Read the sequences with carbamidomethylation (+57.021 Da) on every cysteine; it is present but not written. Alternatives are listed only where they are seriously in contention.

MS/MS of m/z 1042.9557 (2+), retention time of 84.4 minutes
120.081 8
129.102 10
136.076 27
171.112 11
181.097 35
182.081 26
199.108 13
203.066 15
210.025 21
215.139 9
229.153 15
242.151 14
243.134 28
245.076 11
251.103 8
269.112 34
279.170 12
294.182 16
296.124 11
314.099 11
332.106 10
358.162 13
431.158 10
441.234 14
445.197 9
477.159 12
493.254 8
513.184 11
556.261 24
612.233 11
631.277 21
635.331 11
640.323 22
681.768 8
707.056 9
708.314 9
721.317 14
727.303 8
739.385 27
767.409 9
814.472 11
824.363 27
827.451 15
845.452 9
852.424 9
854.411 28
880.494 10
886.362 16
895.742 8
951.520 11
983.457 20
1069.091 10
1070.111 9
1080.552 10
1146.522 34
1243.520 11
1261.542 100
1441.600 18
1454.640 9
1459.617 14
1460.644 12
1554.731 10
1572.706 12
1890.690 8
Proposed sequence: IQNHFVDEYDPTIEDSY
How sure: very strong, 99%
Next best: none
Calculated monoisotopic mass: 2083.9011 Da; Precursor mass error: -2.0 ppm; Bond coverage: 12 of 16; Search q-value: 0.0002
Ion assignments:
  182.08 y_1
  269.11 y_2
  513.18 y_4
  727.30 y_6
  824.36 y_7
  242.15 b_2
  493.25 b_4
  640.32 b_5
  739.39 b_6
  854.41 b_7
  983.46 b_8
  1146.52 b_9
  1261.54 b_10
  631.28 b_10 2+
  1572.71 b_13
  251.10 y_2-H2O
  1243.52 b_10-H2O
  721.32 b_12-H2O 2+
  1554.73 b_13-H2O
  171.11 internal PT-CO
  181.10 internal PT-H2O
  199.11 internal PT
  203.07 internal DS
  215.14 internal TI
  243.13 internal IE
  245.08 internal DE
  314.10 internal EDS-H2O
  332.11 internal EDS
  358.16 internal IED
  441.23 internal PTIE
  556.26 internal PTIED
  120.08 imm. F
  136.08 imm. Y

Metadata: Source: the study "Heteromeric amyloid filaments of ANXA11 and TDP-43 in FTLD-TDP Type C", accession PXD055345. The sample was sourced from Homo sapiens. enzyme=chymotrypsin. Peptides were fragmented with HCD and the spectra were recorded on Q Exactive Plus.